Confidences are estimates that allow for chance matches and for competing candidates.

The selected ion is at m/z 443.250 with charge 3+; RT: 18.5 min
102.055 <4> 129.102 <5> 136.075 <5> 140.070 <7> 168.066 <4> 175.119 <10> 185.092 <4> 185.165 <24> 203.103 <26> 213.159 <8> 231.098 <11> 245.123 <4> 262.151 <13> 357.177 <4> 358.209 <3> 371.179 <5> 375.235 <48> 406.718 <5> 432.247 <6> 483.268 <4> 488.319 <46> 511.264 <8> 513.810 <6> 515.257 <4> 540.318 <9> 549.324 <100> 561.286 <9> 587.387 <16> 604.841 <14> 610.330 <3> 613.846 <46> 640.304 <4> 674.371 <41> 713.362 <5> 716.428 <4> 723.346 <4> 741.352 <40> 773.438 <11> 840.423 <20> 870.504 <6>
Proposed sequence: TEARGPEVILSR [0.99]
Theoretical neutral mass: 1326.7256 Da
Bonds covered: 11 of 11
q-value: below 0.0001
From protein: Transcription termination/antitermination protein NusA (nusA, B2UQQ4)
Residues: 192-203
Stretches of unproven order: none
Peak identities: y1+ at 175.119, y2+ at 262.151, y3+ at 375.235, y4+ at 488.319, y5+ at 587.387, y6+ at 716.428, y8+ at 870.504, y9++ at 513.810, y10++ at 549.324, y11++ at 613.846, b2+ at 231.098, b5+ at 515.257, b7+ at 741.352, b7++ at 371.179, b8+ at 840.423, y2-NH3+ at 245.123, y3-NH3+ at 358.209, y10-H2O++ at 540.318, y11-H2O++ at 604.841, b7-H2O+ at 723.346, a2+ at 203.103, a7+ at 713.362, E immonium at 102.055
Likely also present: IVIEGVEK (2+, m/z 443.77): b2+ at 213.159, y4+ at 432.247, y5+ at 561.286, y6+ at 674.371, y7+ at 773.438

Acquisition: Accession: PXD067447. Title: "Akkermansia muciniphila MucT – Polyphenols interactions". Sample species: Akkermansia muciniphila ATCC BAA-835. Experimental condition: strain: MucT (ATCC BAA-835); material: cells; medium: basal medium; treatment: vehicle control; time: 21 h. Protein digestion was performed with trypsin. Instrument: Orbitrap Exploris 480, HCD.